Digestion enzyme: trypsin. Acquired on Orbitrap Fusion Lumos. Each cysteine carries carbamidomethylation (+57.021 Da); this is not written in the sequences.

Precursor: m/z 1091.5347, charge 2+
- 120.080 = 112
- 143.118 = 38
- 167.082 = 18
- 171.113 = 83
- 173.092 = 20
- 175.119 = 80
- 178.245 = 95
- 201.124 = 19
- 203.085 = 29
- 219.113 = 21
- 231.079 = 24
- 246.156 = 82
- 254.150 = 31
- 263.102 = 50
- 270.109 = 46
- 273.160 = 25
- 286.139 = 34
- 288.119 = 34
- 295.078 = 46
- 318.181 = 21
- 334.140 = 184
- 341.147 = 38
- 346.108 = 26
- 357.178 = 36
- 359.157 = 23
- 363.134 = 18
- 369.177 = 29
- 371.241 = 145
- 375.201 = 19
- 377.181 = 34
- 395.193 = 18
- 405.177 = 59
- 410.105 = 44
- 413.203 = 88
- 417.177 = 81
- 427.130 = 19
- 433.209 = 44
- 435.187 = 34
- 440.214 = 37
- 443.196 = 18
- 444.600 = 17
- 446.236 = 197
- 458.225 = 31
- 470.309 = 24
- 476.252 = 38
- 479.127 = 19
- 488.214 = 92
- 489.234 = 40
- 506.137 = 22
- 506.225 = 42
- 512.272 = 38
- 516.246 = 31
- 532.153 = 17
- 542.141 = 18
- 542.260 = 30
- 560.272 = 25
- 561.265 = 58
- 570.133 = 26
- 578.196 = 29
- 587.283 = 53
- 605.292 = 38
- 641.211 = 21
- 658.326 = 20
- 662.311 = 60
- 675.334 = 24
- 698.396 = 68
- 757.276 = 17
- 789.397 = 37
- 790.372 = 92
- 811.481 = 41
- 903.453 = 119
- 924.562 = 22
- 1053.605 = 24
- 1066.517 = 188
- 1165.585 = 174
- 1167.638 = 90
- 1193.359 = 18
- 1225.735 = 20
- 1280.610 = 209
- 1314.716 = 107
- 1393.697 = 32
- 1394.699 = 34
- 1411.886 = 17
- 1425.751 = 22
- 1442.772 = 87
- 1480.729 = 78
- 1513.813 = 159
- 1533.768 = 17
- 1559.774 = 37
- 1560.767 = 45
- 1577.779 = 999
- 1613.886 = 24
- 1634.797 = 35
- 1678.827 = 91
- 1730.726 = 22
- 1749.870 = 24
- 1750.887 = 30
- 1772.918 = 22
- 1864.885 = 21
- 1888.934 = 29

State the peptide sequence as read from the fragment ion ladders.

Precursor at m/z 1091.5347 and 2+, hence neutral mass 2181.055 Da.

y series read C-terminus first; origin at water plus a proton (19.018):
y1 175.119: +156.101 = R
y2 246.156: +71.037 = A
y3 375.201: +129.045 = E
y4 446.236: +71.035 = A
y5 561.265: +115.029 = D
y6 662.311: +101.046 = T
y7 790.372: +128.061 = Q
y8 903.453: +113.081 = L/I
y9 1066.517: +163.064 = Y
y10 1165.585: +99.068 = V
y11 1280.610: +115.025 = D
y12 1393.697: +113.087 = L/I
y13 1480.729: +87.032 = S
y14 1577.779: +97.050 = P
y15 1678.827: +101.048 = T
y16 1749.870: +71.043 = A
y17 1864.885: +115.015 = D
From: last y ion; to: whole peptide (MH+); difference: 317.18 = a gap, not read here

Reading the b ions from the N-terminus, with a proton (1.007) as the start:
b2 171.113: +170.106 = possibly A + V, or G + L/I (order not shown)
b3 318.181: +147.068 = F
b4 433.209: +115.028 = D
b6 605.292: +172.083 = possibly A + T (order not shown)

Putting the steps together: [170.106 Da]FDATPSLDVYLQTDAEAR. This is not a full sequence. Any L could be I.

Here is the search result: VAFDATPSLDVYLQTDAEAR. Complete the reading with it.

170.106 = VA (calculated 170.106)
The peptide's calculated mass is 2181.059 Da.

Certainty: 0.99
Assignments: 175.119: y1, 246.156: y2, 375.201: y3, 446.236: y4, 561.265: y5, 662.311: y6, 790.372: y7, 903.453: y8, 1066.517: y9, 1165.585: y10, 1280.610: y11, 1393.697: y12, 1480.729: y13, 1577.779: y14, 789.397: y14++, 1678.827: y15, 1749.870: y16, 1864.885: y17, 171.113: b2, 318.181: b3, 433.209: b4, 605.292: b6, 1559.774: y14-H2O, 1560.767: y14-NH3, 587.283: b6-H2O, 143.118: a2, 173.092: int. AT, 201.124: int. SL, 219.113: int. AF, 263.102: int. FD, 270.109: int. DAT-H2O, 286.139: int. TPS, 288.119: int. DAT, 334.140: int. AFD, 357.178: int. ATPS, 405.177: int. AFDA, 413.203: int. PSLD, 435.187: int. FDAT, 458.225: int. LQTD, 512.272: int. PSLDV, 675.334: int. PSLDVY, 120.080: imm. F, 1394.699: y12 iso1, 1750.887: y16 iso1
Looks chimeric with: M[Oxidation]M[Oxidation]DCVAQFNELLNNVPVR (2+), giving 295.078: b2, 371.241: y3, 410.105: b3, 470.309: y4, 570.133: b4, 698.396: y6, 811.481: y7, 924.562: y8, 1053.605: y9, 1314.716: y11, 1442.772: y12, 1513.813: y13, 1772.918: y15